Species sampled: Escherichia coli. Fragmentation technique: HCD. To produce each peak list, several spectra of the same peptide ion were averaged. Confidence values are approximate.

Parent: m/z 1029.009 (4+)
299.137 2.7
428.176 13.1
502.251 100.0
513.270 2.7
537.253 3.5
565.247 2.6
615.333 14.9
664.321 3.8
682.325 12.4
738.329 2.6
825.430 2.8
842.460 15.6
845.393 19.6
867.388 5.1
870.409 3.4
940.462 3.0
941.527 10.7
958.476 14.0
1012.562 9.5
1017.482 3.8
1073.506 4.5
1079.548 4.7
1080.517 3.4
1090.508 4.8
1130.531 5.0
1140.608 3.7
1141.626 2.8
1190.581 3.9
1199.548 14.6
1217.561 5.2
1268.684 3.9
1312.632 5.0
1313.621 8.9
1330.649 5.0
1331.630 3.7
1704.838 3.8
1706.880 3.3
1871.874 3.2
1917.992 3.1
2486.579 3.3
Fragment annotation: y4 = 502.251; y5 = 615.333; y7 = 842.460; y8 = 941.527; y9 = 1012.562; y10 = 1140.608; y11 = 1268.684; y15 = 1704.838; b6 = 682.325; b7 = 845.393; b8 = 958.476; b9 = 1073.506; b9(2+) = 537.253; b10 = 1130.531; b11 = 1217.561; b12 = 1330.649; b18(2+) = 1017.482; y7-NH3 = 825.430; b5-H2O = 565.247; b6-H2O = 664.321; b8-H2O = 940.462; b11-H2O = 1199.548; b12-H2O = 1312.632; b16-H2O(2+) = 870.409; b19-NH3(2+) = 1090.508; internal PDSQ = 428.176; y10+i = 1141.626
Putative peptide: AHWSTVYLDGSLPDSQIYYLVDASYQQAVNLLPEEK (prob. 90%)
Mods: none; Chemical formula: C188H278N44O60; Calculated mass: 4112.0055 Da; Bond coverage: 16 of 35